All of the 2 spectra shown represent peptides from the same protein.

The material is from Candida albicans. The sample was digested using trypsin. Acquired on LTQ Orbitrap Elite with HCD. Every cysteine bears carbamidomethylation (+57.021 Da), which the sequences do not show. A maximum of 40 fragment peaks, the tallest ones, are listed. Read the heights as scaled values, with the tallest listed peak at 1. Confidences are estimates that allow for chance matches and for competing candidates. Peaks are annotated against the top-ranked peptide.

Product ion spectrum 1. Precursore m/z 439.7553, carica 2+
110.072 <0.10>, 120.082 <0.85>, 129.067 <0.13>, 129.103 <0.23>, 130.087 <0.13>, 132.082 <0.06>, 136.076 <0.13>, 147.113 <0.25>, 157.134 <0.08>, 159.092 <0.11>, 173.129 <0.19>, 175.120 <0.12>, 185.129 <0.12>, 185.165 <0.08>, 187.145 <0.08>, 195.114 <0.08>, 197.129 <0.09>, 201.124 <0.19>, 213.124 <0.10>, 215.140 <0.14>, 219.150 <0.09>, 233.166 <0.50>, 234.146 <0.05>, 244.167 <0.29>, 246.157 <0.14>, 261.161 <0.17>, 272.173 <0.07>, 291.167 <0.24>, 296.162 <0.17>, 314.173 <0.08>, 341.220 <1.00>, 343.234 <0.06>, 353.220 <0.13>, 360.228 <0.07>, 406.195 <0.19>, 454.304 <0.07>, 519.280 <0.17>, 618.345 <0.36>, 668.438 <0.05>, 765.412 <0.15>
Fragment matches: [(147.113, "y1 +K"), (234.146, "y2 +S"), (291.167, "y3 +G"), (406.195, "y4 +D"), (519.280, "y5 +I"), (618.345, "y6 +V"), (765.412, "y7 +F"), (261.161, "b2 +LF"), (360.228, "b3 +V"), (129.103, "y1-H2O"), (130.087, "y1-NH3"), (233.166, "a2"), (120.082, "immonium F")]
Suggested sequence: LFVIDGSK
Match confidence: 99%

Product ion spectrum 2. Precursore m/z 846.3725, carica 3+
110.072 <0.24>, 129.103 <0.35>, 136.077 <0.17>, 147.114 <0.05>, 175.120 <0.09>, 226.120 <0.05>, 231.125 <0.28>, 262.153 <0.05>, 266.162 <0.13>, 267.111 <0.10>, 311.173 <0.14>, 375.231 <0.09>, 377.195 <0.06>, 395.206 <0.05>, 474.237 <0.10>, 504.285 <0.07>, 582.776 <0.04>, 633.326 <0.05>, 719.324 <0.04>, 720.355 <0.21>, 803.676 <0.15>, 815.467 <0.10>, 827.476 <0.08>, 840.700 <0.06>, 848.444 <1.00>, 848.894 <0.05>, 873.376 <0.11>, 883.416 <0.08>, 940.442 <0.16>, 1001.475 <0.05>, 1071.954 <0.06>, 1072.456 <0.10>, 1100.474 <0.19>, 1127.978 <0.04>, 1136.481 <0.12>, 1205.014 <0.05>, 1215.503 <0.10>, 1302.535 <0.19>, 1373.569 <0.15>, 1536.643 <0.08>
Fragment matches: [(175.120, "y1 +R"), (262.153, "y2 +S"), (375.231, "y3 +L"), (504.285, "y4 +E"), (633.326, "y5 +E"), (720.355, "y6 +S"), (883.416, "y7 +Y"), (940.442, "y8 +G"), (1100.474, "y9 +C"), (1215.503, "y10 +D"), (1302.535, "y11 +S"), (1373.569, "y12 +A"), (1536.643, "y13 +Y"), (1071.954, "y18^2"), (1136.481, "y19^2 +E"), (1205.014, "y20^2 +H"), (803.676, "y20^3"), (266.162, "b2 +KH"), (395.206, "b3 +E"), (873.376, "b7"), (1001.475, "b8 +K"), (582.776, "b9^2 +Y"), (719.324, "b12^2 +ASD"), (1127.978, "y19-NH3^2"), (377.195, "b3-H2O"), (840.700, "prec-NH3^3"), (267.111, "int HE"), (110.072, "immonium H"), (136.077, "immonium Y"), (1072.456, "y18^2+i")]
Suggested sequence: KHEYEADKYASDCGYSEELSR
Match confidence: 99%

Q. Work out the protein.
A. CAAX prenyl protease (STE24, A0A1D8PL01).

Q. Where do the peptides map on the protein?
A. LFVIDGSK (254-261), KHEYEADKYASDCGYSEELSR (377-397).

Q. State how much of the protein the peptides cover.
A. The coverage comes to 29 of 445 residues, or 7%.